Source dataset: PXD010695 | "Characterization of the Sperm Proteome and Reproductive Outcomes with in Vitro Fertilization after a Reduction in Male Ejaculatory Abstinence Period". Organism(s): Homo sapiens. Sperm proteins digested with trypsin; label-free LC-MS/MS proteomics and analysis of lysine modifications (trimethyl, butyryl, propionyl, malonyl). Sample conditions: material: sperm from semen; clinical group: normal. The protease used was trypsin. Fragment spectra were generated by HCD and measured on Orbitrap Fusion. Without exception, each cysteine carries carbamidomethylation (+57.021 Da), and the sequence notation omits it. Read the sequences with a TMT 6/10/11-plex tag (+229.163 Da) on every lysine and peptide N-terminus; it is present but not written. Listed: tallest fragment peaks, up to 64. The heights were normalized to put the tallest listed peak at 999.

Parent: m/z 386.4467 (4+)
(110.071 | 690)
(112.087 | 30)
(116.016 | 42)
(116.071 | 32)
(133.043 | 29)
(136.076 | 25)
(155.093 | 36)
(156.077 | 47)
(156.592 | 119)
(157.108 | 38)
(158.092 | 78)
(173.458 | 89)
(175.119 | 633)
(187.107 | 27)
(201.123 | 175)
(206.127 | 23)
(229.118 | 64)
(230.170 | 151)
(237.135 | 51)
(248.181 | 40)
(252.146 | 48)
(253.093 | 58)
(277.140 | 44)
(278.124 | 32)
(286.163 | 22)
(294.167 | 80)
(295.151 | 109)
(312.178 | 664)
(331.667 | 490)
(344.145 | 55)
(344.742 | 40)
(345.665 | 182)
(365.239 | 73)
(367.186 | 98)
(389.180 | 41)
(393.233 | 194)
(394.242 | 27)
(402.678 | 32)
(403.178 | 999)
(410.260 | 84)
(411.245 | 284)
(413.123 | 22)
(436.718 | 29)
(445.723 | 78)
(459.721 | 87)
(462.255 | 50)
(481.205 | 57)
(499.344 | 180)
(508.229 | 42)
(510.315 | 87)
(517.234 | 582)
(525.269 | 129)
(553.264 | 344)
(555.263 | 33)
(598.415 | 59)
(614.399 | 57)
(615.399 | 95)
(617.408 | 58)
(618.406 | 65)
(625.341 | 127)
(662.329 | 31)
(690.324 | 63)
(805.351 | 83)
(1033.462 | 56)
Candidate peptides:
1. YCHDLDVVHR, probability 99%
Modifications: only the fixed ones; Theoretical neutral mass: 1541.7612 Da; Error: -2.3 ppm; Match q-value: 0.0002; Source protein: Testis-specific serine/threonine-protein kinase 1 (TSSK1B, Q9BXA7); Protein positions: 126-135
Fragment ions:
ion	m/z
imm. H	110.071
imm. R-NH3	112.087
imm. C(cam)	133.043
imm. Y	136.076
y2++	156.592
y1-H2O	157.108
y1-NH3	158.092
y1	175.119
int(DL-CO)	201.123
y3++	206.127
int(DL)	229.118
whole tag	230.170
int(VH)	237.135
int(HD)	253.093
y2-H2O	294.167
y2-NH3	295.151
y2	312.178
int(DLD)	344.145
b3++	345.665
a1	365.239
b1	393.233
b4++	403.178
y3	411.245
int(CHD)	413.123
b5++	459.721
int(HDLD)	481.205
b6-H2O++	508.229
y4	510.315
b6++	517.234
a2	525.269
b2	553.264
y5	625.341
a3	662.329
b3	690.324
b4	805.351
b6	1033.462